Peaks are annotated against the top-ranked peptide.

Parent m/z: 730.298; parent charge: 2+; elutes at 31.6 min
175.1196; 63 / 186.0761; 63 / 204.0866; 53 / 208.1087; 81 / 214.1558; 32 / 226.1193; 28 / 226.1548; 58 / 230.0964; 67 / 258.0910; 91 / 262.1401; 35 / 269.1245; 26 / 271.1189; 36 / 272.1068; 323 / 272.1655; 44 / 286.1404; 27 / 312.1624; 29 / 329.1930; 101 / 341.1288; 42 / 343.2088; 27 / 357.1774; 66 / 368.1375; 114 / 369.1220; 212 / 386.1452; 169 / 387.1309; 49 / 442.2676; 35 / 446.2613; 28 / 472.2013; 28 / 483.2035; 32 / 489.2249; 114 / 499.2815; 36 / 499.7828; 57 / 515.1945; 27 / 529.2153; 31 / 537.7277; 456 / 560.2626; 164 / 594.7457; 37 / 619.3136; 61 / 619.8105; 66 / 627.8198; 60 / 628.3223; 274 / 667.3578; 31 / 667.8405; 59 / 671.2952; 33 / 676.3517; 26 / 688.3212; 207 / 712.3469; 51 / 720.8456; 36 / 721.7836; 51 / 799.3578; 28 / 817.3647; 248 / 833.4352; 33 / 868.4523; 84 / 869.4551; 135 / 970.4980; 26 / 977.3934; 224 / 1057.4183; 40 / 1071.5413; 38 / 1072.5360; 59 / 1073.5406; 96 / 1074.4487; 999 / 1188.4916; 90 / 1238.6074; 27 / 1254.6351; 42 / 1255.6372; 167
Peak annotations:
m/z 175.1196: y(1)
m/z 230.0964: int(PC[+57.0215]-CO)
m/z 258.0910: int(PC[+57.0215])
m/z 272.1068: b(2)
m/z 329.1930: y(3)
m/z 368.1375: b(3)-H2O
m/z 369.1220: b(3)-NH3
m/z 472.2013: y(4)-NH3
m/z 483.2035: b(4)
m/z 489.2249: y(4)
m/z 515.1945: int(PC[+57.0215]EQ)
m/z 529.2153: y(9)-NH3 2+
m/z 537.7277: y(9) 2+
m/z 560.2626: y(5)
m/z 594.7457: y(10) 2+
m/z 671.2952: y(6)-NH3
m/z 688.3212: y(6)
m/z 721.7836: prec-NH3 2+
m/z 799.3578: y(7)-H2O
m/z 817.3647: y(7)
m/z 977.3934: y(8)
m/z 1057.4183: y(9)-NH3
m/z 1074.4487: y(9)
m/z 1188.4916: y(10)
Peptide candidates:
1. C[+39.9949]KNPC[+57.0215]EQAC[+57.0215]GPR (more likely than not, 75%)

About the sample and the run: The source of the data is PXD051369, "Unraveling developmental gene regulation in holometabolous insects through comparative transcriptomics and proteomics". The specimen is from Bombyx mori. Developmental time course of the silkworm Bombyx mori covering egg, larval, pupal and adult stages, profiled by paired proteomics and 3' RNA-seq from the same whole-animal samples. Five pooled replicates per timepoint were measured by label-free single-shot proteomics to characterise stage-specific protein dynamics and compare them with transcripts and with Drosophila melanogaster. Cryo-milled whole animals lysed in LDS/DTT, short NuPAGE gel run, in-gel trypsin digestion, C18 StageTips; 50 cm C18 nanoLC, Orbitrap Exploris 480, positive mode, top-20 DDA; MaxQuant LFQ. Sample conditions: material: whole animal; time: pupa, day 3 post-pupation; stage: pupa. Digestion was done with trypsin. The instrument was Orbitrap Exploris 480, and the fragmentation method was HCD.